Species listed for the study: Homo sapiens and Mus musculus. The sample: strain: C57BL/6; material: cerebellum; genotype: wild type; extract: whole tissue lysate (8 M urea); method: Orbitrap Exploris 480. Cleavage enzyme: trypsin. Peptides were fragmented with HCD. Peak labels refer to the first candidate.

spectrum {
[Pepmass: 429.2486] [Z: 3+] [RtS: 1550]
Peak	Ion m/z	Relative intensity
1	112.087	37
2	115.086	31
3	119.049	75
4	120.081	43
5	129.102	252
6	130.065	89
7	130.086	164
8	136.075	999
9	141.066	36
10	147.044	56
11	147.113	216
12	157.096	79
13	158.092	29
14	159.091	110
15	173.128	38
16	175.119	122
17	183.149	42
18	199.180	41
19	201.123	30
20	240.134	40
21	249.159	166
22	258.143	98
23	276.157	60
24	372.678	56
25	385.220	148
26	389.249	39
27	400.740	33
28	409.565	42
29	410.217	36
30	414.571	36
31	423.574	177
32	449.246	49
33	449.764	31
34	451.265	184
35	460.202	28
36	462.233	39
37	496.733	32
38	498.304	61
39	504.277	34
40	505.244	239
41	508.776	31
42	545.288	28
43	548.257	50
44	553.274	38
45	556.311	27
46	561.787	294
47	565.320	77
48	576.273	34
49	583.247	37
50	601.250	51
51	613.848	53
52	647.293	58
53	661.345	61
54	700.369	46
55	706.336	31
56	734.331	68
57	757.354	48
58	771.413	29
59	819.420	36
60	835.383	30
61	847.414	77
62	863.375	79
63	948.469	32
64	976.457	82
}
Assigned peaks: y1 175.119, y3 389.249, y4 504.277, y8++ 451.265, y9++ 508.776, y10++ 565.320, b3 385.220, b4 498.304, b8++ 449.246, b10++ 556.311, y1-NH3 158.092, y6-NH3 700.369, y7-NH3 771.413, parent-NH3+++ 423.574, imm R-NH3 112.087
Possible peptides: {"RLDIAGRDITR": "99%"}
Formula: C53H96N20O17; Mass error: -1.8 ppm; Explained intensity: 20%; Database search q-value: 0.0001; Stretches of unproven order: A5-R7, I9-T10